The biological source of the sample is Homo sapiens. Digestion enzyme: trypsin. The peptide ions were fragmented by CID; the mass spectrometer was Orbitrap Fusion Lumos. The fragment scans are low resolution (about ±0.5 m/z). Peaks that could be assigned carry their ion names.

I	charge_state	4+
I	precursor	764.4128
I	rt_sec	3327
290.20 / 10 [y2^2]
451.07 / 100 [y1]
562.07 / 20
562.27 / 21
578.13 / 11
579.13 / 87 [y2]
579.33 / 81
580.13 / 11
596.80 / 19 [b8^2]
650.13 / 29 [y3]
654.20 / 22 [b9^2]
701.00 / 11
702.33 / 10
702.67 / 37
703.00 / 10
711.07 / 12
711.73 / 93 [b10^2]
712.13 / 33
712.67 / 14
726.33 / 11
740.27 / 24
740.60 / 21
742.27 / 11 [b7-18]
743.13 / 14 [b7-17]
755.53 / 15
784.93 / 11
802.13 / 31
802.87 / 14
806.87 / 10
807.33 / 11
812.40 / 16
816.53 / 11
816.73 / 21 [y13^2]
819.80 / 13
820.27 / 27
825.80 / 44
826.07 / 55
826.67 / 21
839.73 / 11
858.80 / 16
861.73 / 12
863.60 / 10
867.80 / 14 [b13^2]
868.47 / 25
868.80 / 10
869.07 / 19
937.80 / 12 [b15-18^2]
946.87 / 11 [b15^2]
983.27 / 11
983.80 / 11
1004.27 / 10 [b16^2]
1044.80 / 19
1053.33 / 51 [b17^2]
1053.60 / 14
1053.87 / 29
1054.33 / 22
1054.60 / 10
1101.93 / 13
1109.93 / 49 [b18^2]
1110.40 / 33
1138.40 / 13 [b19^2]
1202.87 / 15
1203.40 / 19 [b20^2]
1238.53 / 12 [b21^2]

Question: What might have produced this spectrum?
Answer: NGFIQSLK(+304.21)DDPSQSANVLGEAQK(+304.21) (0.99)

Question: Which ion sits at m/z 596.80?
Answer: The peak at m/z 596.80 is b8^2: the first 8 residues (NGFIQSLK), charge 2+.

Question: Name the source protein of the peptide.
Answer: Immunoglobulin G-binding protein A (spa, P38507, Staphylococcus aureus), residues 62 to 84.

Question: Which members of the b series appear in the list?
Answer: b8, b9, b10, b13, b15, b16, b17, b18, b19, b20 and b21.

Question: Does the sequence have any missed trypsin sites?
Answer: 1 (after K8).